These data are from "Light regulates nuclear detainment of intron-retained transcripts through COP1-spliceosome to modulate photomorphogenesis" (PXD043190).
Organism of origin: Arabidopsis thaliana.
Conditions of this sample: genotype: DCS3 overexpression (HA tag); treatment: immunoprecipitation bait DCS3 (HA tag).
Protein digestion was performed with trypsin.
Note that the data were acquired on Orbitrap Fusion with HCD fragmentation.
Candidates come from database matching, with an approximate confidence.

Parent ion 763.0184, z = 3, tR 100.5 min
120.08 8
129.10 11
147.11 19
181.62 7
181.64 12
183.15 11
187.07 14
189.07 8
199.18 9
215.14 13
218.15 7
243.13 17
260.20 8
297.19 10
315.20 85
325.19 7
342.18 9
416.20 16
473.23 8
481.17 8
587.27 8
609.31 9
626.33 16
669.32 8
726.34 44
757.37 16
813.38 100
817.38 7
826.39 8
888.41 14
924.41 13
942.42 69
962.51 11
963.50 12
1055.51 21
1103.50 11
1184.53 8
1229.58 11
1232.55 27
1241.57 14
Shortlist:
1. MGINPIMMSAGELESGN(-nh3)AGEPAK	0.70
Precursor neutral mass: 2286.033 Da
Matched peaks: y1 at 147.11; y2 at 218.15; y3 at 315.20; y7 at 669.32; y8 at 726.34; y9 at 813.38; y10 at 942.42; y11 at 1055.51; y12 at 1184.53; y13 at 1241.57; b2 at 189.07; b4 at 416.20; b6 at 626.33; b7 at 757.37; b8 at 888.41; b11 at 1103.50; b12 at 1232.55; y1-H2O at 129.10; y3-H2O at 297.19; y10-H2O at 924.41; b6-NH3 at 609.31; internal GE at 187.07; internal EL-CO at 215.14; internal EL at 243.13; internal INP at 325.19; internal PIM at 342.18; internal PIMM at 473.23